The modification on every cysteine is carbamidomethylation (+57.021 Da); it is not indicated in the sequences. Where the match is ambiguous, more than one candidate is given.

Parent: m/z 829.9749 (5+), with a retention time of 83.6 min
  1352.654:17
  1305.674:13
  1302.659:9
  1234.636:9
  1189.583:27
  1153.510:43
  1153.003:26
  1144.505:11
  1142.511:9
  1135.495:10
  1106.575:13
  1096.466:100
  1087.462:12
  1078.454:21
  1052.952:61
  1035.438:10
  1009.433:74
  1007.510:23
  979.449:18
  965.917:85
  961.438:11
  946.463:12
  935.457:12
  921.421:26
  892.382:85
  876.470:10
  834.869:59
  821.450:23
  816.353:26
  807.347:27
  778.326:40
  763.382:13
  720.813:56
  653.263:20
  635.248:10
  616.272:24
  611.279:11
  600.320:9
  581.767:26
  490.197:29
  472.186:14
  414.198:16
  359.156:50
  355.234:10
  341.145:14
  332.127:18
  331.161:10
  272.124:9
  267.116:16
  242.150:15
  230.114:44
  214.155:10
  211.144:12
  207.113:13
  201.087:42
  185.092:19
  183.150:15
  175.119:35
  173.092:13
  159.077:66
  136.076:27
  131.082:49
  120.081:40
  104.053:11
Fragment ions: [(104.053, "immonium M"), (120.081, "immonium F"), (131.082, "a2"), (136.076, "immonium Y"), (159.077, "b2"), (173.092, "internal AE-CO"), (175.119, "y1"), (183.150, "internal PL-CO"), (185.092, "internal PS"), (201.087, "internal AE"), (211.144, "internal PL"), (230.114, "b3"), (272.124, "internal AAE"), (331.161, "a4"), (332.127, "internal AEM"), (341.145, "b4-H2O"), (359.156, "b4"), (472.186, "b5-H2O"), (490.197, "b5"), (581.767, "y8++"), (616.272, "y4"), (635.248, "b6-H2O"), (653.263, "b6"), (720.813, "y10++"), (778.326, "y11++"), (807.347, "b16-H2O++"), (816.353, "b16++"), (834.869, "y12++"), (892.382, "y13++"), (921.421, "b18++"), (965.917, "y14++"), (1009.433, "y15++"), (1052.952, "y16++"), (1087.462, "y17-H2O++"), (1096.466, "y17++"), (1153.003, "y18++"), (1153.510, "y18++ isotope")]
Top hit: SAAEMYGSVTEHPSPSPLLSSSFDLDYDFQRDYYDR
Confidence in the match: confident, 99%
Theoretical neutral mass: 4144.8273 Da | Mass error: +2.6 ppm | Share of listed intensity explained: 78% | Source protein: Heterogeneous nuclear ribonucleoproteins C1/C2 (HNRNPC, P07910) | Position in protein: 100-135 | Taxon: Homo sapiens | Measured neutral mass: 4144.838 Da

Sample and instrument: The sample analysed here came from Homo sapiens. Peptides were generated by digestion with trypsin. The data were collected using HCD fragmentation.